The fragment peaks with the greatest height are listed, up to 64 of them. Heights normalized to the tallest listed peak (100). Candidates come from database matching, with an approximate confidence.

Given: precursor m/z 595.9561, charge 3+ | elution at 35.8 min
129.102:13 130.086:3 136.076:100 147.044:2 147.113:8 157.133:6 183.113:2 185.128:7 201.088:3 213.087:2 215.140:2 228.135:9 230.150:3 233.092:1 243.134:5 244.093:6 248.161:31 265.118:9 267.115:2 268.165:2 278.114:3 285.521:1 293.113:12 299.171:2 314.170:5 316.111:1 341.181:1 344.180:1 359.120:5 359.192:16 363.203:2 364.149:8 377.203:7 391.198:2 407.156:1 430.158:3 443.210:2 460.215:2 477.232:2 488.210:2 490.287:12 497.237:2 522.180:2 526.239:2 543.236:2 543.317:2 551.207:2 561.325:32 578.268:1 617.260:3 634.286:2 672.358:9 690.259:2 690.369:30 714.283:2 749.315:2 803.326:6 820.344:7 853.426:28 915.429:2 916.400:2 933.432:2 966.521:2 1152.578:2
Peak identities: 147.113 = y1 +K, 248.161 = y2 +T, 377.203 = y3 +E, 490.287 = y4 +L, 561.325 = y5 +A, 690.369 = y6 +E, 853.426 = y7 +Y, 966.521 = y8 +L, 1152.578 = y10 +DA, 228.135 = b3 +GGL, 391.198 = b4 +Y, 634.286 = b6 +NE, 749.315 = b7 +D, 820.344 = b8 +A, 933.432 = b9 +L, 129.102 = y1-H2O, 130.086 = y1-NH3, 230.150 = y2-H2O, 359.192 = y3-H2O, 543.317 = y5-H2O, 672.358 = y6-H2O, 488.210 = b5-NH3, 617.260 = b6-NH3, 803.326 = b8-NH3, 915.429 = b9-H2O, 916.400 = b9-NH3, 363.203 = a4, 157.133 = internal AL-CO, 185.128 = internal AL, 201.088 = internal EA, 215.140 = internal LE-CO, 243.134 = internal LE, 244.093 = internal NE, 265.118 = internal YE-CO, 278.114 = internal YN, 293.113 = internal YE, 314.170 = internal EAL, 344.180 = internal LET, 359.120 = internal NED, 364.149 = internal YEA, 407.156 = internal YNE, 430.158 = internal NEDA, 477.232 = internal ALYE, 522.180 = internal YNED, 136.076 = imm(Y)
Hits:
1. GGLYNEDALYEALETK - 99%
Precursor error: -0.2 ppm; Matched intensity: 93%; Backbone bonds with an ion: 12 of 15; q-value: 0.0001; Observed mass: 1784.846 Da; Order taken from the database: G1-L3, N5-E6

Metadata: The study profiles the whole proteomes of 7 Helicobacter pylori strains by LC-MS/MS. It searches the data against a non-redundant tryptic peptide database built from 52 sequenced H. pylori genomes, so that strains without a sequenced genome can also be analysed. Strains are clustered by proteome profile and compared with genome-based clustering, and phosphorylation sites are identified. Experimental condition: organism: Helicobacter pylori. Enzyme: trypsin.